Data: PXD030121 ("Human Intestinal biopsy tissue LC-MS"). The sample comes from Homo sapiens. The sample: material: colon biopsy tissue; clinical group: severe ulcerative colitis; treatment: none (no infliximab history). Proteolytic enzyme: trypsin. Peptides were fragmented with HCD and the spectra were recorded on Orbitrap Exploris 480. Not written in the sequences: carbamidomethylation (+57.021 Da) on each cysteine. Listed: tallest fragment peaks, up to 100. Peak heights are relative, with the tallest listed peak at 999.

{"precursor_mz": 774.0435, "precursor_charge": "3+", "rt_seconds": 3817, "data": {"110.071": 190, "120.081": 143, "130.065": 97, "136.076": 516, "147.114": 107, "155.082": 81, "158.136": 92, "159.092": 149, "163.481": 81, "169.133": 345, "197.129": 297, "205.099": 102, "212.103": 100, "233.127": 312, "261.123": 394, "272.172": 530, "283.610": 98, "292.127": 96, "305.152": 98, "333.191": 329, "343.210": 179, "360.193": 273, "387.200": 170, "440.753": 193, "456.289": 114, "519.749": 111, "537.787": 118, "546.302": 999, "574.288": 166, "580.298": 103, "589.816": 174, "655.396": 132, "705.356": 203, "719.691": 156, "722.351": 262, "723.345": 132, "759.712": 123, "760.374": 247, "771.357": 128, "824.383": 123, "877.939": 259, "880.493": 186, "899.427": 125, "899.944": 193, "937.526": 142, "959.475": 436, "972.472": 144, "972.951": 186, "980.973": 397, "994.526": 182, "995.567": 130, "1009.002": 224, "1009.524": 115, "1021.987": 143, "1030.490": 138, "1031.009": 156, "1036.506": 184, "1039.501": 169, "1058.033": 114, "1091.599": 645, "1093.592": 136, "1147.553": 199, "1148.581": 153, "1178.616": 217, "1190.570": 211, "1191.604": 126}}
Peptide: YPVYGVQWHPEK[Carbamyl]APYEWK (0.35) / something unlisted (0.65)
Peak assignments: immonium H = 110.071, immonium Y = 136.076, y1 = 147.114, immonium W = 159.092, a2 = 233.127, b2 = 261.123, y2 = 333.191, b3 = 360.193, y17^3 = 719.691, y5 = 722.351, y14^2 = 899.427, y15^2 = 980.973, y16-17^2 = 1021.987, y9 = 1190.570